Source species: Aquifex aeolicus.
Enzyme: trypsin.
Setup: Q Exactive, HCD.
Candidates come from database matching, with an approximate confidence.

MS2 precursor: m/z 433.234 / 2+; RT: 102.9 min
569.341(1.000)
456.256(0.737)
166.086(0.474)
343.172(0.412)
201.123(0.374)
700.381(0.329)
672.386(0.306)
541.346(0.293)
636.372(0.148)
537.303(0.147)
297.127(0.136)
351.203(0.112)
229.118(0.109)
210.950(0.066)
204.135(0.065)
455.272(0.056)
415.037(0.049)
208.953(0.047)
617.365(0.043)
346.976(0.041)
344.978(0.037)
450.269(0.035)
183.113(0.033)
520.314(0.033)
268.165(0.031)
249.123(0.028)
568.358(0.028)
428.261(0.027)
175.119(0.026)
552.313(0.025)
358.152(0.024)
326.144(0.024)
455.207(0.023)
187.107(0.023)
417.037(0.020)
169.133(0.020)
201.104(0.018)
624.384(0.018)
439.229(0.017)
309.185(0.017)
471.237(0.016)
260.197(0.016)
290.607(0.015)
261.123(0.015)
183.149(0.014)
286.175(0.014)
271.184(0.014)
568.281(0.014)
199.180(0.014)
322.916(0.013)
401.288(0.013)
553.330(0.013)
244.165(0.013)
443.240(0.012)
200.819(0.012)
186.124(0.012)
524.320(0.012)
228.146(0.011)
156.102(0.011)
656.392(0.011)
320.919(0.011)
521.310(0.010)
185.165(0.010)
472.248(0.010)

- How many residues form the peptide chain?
  Residue count: 7.

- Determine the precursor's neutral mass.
  From (m/z − 1.00728) × 2 we get 864.453 Da.

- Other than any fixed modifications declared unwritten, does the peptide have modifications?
  No, there is none to report.

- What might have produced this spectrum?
  1. RADIIMF | strong, 95%

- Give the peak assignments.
  * 166.09 = y1
* 201.12 = internal-DI-CO
* 228.15 = b2
* 229.12 = internal-DI
* 297.13 = y2
* 326.14 = b3-NH3
* 343.17 = b3
* 428.26 = a4
* 439.23 = b4-NH3
* 456.26 = b4
* 541.35 = a5
* 552.31 = b5-NH3
* 569.34 = b5
* 672.39 = a6
* 700.38 = b6

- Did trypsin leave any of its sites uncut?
  1 in total, after R1.

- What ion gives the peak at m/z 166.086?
  The peak at m/z 166.086 is y1: the last residue (F), charge 1+.

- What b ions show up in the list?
  b2, b3, b4, b5 and b6.